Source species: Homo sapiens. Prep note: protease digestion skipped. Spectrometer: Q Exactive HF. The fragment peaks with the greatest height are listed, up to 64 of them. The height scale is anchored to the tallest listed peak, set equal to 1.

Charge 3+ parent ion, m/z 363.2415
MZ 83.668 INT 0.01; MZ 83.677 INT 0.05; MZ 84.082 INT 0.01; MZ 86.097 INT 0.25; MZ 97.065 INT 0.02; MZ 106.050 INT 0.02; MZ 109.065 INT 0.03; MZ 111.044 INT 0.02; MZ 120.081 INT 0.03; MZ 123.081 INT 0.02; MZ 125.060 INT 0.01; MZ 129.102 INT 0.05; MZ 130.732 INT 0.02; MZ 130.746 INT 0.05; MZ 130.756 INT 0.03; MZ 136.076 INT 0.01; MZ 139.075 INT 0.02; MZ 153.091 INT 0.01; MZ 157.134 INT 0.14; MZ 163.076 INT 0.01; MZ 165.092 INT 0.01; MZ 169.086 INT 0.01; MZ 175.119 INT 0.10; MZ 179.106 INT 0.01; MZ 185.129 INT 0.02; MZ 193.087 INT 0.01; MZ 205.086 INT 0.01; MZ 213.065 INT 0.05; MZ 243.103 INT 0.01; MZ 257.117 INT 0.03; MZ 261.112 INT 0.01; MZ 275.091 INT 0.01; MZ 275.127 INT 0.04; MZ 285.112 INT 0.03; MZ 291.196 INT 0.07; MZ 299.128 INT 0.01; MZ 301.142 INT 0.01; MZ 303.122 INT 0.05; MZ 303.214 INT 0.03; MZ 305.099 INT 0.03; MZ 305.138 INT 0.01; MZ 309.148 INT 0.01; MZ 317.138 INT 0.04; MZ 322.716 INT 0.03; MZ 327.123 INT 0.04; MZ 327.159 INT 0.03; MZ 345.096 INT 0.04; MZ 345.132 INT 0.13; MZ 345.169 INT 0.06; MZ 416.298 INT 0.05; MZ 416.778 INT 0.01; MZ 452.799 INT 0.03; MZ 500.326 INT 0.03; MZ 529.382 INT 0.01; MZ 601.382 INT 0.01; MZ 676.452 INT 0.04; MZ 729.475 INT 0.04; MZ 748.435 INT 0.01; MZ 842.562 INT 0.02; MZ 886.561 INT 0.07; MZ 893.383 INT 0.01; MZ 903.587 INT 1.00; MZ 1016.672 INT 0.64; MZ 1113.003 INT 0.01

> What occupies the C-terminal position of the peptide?
The residue is arginine (R).

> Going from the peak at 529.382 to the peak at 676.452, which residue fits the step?
Difference 147.070, in line with phenylalanine (F) (residue mass 147.068).

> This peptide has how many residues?
Length: 9 residues.

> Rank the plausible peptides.
* ALARFLLKR 99%

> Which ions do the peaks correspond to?
imm(K-NH3) 84.082
imm(L/I) 86.097
imm(F) 120.081
a2 157.134
y1 175.119
b2 185.129
y2 303.214
y3 416.298
y6++ 416.778
y8-NH3++ 500.326
y4 529.382
y5 676.452
y7-NH3 886.561
y7 903.587
y8 1016.672

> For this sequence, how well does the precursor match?
+0.1 ppm, based on a calculated m/z of 363.2415.

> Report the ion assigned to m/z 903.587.
The signal at m/z 903.587 is annotated y7: the last 7 residues (ARFLLKR), charge 1+.